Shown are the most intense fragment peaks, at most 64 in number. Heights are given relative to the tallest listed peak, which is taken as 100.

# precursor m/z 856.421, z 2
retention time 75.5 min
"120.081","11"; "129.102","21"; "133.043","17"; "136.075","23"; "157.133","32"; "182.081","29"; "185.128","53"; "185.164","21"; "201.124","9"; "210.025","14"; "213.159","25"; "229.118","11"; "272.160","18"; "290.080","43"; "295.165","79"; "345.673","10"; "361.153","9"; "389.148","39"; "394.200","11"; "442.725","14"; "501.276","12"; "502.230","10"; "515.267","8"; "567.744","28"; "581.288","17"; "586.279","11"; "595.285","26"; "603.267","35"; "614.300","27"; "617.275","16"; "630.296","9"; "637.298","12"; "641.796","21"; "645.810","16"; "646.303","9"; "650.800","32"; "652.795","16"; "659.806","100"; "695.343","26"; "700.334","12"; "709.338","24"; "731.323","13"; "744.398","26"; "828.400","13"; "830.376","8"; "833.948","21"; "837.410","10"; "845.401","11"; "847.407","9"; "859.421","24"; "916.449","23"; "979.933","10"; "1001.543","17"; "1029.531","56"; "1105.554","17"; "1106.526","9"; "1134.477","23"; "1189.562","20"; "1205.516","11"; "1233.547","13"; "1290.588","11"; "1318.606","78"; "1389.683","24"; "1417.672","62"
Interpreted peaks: {"182.081": "y1", "295.165": "y2", "185.128": "b2", "272.160": "b3", "744.398": "b7", "859.421": "b8", "916.449": "b9", "1029.531": "b10", "515.267": "b10^2", "1189.562": "b11", "595.285": "b11^2", "1318.606": "b12", "659.806": "b12^2", "1417.672": "b13", "709.338": "b13^2", "1106.526": "y9-18", "586.279": "b11-18^2", "650.800": "b12-18^2", "700.334": "b13-18^2", "157.133": "a2", "1001.543": "a10", "1389.683": "a13", "847.407": "prec-18^2", "185.164": "int VL-28", "201.124": "int EV-28", "213.159": "int VL", "229.118": "int EV", "290.080": "int C(+57.02)E", "389.148": "int C(+57.02)EV", "502.230": "int IC(+57.02)EV", "133.043": "imm. C(cam)", "136.075": "imm. Y"}
Call: LASSTQRN(+0.98)GIC(+57.02)EVLY, 98%
PTMs: deamidation on N8 and carbamidomethylation on C11
Elemental formula: C72H118N20O26S
Matched intensity: 66%
Cleavages seen: 10 of 14
From protein: AP-3 complex subunit delta-1 (AP3D1, O14617)
Protein positions: 469-483
Species: Homo sapiens
Measured neutral mass: 1710.827 Da

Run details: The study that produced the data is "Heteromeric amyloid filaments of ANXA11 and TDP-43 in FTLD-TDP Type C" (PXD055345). Sampled organism(s): Homo sapiens. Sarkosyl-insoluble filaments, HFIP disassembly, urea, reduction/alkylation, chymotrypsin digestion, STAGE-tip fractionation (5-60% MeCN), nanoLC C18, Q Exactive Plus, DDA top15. Sample conditions: material: prefrontal cortex, sarkosyl-insoluble filament extract; clinical group: FTLD-TDP type C; extract: sarkosyl-insoluble, chymotrypsin digest; fraction: 2. enzyme=chymotrypsin. Run on Q Exactive Plus, fragmented with HCD.